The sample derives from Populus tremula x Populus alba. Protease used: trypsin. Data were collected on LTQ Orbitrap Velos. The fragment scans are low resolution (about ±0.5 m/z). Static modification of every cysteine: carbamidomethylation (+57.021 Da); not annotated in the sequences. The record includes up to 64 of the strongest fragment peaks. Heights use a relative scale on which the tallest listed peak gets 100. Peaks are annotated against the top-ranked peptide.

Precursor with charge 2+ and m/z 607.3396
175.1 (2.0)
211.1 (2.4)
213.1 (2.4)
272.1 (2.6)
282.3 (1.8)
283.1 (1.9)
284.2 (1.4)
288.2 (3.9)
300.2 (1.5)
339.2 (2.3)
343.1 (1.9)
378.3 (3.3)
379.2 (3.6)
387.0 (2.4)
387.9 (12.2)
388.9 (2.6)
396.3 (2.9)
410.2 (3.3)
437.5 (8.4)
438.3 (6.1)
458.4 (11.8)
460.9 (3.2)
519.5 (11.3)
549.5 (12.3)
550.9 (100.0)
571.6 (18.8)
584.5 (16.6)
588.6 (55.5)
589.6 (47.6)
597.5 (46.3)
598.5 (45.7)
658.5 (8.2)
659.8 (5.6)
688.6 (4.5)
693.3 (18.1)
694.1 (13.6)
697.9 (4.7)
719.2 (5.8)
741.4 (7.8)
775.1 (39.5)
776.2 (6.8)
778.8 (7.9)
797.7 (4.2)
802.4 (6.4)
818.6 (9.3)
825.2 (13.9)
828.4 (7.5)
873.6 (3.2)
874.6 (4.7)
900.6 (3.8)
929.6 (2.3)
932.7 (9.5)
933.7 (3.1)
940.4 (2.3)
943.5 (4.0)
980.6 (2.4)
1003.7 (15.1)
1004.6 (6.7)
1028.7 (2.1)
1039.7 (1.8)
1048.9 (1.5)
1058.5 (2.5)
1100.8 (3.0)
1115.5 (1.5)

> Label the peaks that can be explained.
288.2  y2+
458.4  y4+
571.6  y5+
658.5  y6+
818.6  y7+
932.7  y8+
1003.7  y9+
1100.8  y10+
550.9  y10++
282.3  b3+
396.3  b4+
1039.7  b10+
378.3  b4-H2O+
379.2  b4-NH3+
933.7  y8+ 13C
1004.6  y9+ 13C

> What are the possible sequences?
LPANCSIGLLR
P(correct): 99%